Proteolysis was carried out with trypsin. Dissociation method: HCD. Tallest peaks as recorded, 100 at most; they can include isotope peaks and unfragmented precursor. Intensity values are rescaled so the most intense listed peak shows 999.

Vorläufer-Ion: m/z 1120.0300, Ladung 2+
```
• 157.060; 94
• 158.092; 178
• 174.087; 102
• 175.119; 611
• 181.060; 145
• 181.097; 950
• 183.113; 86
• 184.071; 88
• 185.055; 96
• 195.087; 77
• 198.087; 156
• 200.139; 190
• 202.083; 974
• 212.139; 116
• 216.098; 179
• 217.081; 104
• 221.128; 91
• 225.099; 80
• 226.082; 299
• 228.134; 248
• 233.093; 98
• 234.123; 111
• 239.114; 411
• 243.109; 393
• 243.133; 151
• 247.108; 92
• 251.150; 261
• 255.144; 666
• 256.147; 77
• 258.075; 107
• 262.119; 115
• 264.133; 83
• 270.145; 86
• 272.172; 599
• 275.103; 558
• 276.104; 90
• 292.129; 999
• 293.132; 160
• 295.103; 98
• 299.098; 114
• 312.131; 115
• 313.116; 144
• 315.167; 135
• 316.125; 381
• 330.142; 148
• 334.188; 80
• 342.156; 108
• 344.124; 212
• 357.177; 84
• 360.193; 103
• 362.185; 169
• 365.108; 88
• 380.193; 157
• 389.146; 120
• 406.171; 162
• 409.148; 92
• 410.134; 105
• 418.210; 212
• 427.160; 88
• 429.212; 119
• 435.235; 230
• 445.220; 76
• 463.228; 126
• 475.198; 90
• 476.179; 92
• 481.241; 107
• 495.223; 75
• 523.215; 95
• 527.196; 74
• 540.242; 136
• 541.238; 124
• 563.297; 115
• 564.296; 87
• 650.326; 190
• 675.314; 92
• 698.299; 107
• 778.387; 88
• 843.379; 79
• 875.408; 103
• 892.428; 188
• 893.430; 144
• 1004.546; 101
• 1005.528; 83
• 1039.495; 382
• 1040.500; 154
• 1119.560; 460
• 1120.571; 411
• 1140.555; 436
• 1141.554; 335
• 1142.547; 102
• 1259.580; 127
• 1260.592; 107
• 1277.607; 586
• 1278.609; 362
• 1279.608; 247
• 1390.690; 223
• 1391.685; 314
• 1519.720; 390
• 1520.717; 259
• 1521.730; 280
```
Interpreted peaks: 292.129 [b2], 202.083 [internal-NS], 255.144 [y2-NH3], 175.119 [y1], 272.172 [y2], 1277.607 [y10], 275.103 [b2-NH3], 1140.555 [y9], 239.114 [internal-HT], 243.109 [internal-QN], 1519.720 [y12], 1039.495 [y8], 316.125 [internal-NSN], 1278.609 [y10 M+1], 1141.554 [y9 M+1], 1391.685 [y11 M+1], 1521.730 [y12 M+2], 251.150 [internal-IH], 1520.717 [y12 M+1], 228.134 [internal-NI], 1279.608 [y10 M+2], 435.235 [y3], 1390.690 [y11], 418.210 [y3-NH3], 200.139 [internal-NI-CO], 650.326 [y5], 892.428 [y7], 216.098 [internal-QS], 158.092 [y1-NH3], 362.185 [internal-EIH-H2O], 406.171 [b3], 293.132 [b2 M+1], 380.193 [internal-EIH], 198.087 [internal-QS-H2O], 1040.500 [y8 M+1], 243.133 [internal-IE], 330.142 [internal-QNS], 893.430 [y7 M+1], 315.167 [internal-SNI], 389.146 [b3-NH3], 429.212 [internal-NSNI], 563.297 [y4], 312.131 [internal-QNS-H2O], 262.119 [internal-FN], 234.123 [internal-FN-CO], 481.241 [internal-EIHT], 875.408 [y7-NH3], 174.087 [internal-NS-CO], 476.179 [b4-NH3], 475.198 [b4-H2O], 276.104 [b2-NH3 M+1], 778.387 [y6], 184.071 [internal-NS-H2O], 564.296 [y4 M+1], 357.177 [internal-NIE], 264.133 [a2], 256.147 [y2-NH3 M+1]
Putative IDs:
#1 YQNSNIEIHTFNQSQYPR (0.99)
Formula: C98H143N29O32
Precursor error: +0.0 ppm
Cleavages seen: 14 of 17
Observed mass: 2238.045 Da
Order not fixed by the main ion series: Y1-Q2, S4-I6